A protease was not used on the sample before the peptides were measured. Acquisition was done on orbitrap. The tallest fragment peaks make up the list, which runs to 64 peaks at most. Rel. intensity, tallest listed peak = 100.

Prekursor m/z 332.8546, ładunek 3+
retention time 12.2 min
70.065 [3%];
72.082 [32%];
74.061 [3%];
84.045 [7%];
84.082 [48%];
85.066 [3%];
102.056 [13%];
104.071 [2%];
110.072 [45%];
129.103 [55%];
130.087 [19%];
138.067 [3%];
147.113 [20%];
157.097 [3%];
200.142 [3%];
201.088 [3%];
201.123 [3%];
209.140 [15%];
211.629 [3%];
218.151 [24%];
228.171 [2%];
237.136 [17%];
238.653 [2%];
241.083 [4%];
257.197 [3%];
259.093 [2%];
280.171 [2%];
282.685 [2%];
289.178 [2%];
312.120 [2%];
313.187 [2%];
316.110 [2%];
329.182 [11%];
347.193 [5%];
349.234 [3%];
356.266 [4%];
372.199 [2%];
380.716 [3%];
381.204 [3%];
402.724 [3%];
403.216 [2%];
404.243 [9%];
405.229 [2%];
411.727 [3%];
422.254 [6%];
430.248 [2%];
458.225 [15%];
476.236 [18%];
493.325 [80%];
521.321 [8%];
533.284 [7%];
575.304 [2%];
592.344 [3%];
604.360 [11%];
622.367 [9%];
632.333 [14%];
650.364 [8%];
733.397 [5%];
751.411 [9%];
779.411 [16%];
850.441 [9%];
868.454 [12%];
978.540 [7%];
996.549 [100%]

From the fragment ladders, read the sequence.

For precursor m/z 332.8546 and charge 3+: neutral mass 995.542 Da.

y ions, from the C-terminus, starting at water plus a proton (19.018):
y1 147.113: +128.095 = K
y2 218.151: +71.038 = A
y3 347.193: +129.042 = E
y4 476.236: +129.043 = E
y5 575.304: +99.068 = V
y6 632.333: +57.029 = G
Last y -> MH+ (whole peptide): 364.22 = an unassigned stretch

b ladder, starting at 1.007 for a proton, read from the N-terminus:
b2 237.136: +236.129 = a gap that fits H + V (order open)
b4 422.254: +185.118 = a gap that fits G + K (order open)
b5 521.321: +99.067 = V
b6 650.364: +129.043 = E
b7 779.411: +129.047 = E
b8 850.441: +71.030 = A
Remaining mass between the last b ion and MH+ - H2O: 128.10 = K

The complement of y 632.333 lies 128.09 from b 237.136: K

Putting the steps together: <gap 236.129>KGVEEAK. This is not a full sequence.

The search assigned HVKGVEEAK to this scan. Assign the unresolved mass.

The gap of 236.129 is HV, calculated 236.127.
Calculated mass 995.540 Da; observed 995.542 Da.

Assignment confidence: confident, 99%
Assignments: 147.113 is y_1 +K; 74.061 is y_1(2+); 218.151 is y_2 +A; 347.193 is y_3 +E; 476.236 is y_4 +E; 575.304 is y_5 +V; 632.333 is y_6 +G; 380.716 is y_7(2+) +K; 430.248 is y_8(2+) +V; 237.136 is b_2 +HV; 422.254 is b_4 +KG; 211.629 is b_4(2+); 521.321 is b_5 +V; 650.364 is b_6 +E; 779.411 is b_7 +E; 850.441 is b_8 +A; 129.103 is y_1-H2O; 130.087 is y_1-NH3; 200.142 is y_2-H2O; 201.123 is y_2-NH3; 329.182 is y_3-H2O; 458.225 is y_4-H2O; 372.199 is y_7-NH3(2+); 404.243 is b_4-H2O; 405.229 is b_4-NH3; 381.204 is b_7-H2O(2+); 209.140 is a_2; 493.325 is a_5; 622.367 is a_6; 751.411 is a_7; 996.549 is parent; 157.097 is internal GV; 201.088 is internal EA; 228.171 is internal VK; 241.083 is internal EE-H2O; 259.093 is internal EE; 72.082 is immonium V; 84.045 is immonium E-H2O; 84.082 is immonium K-NH3; 102.056 is immonium E; 110.072 is immonium H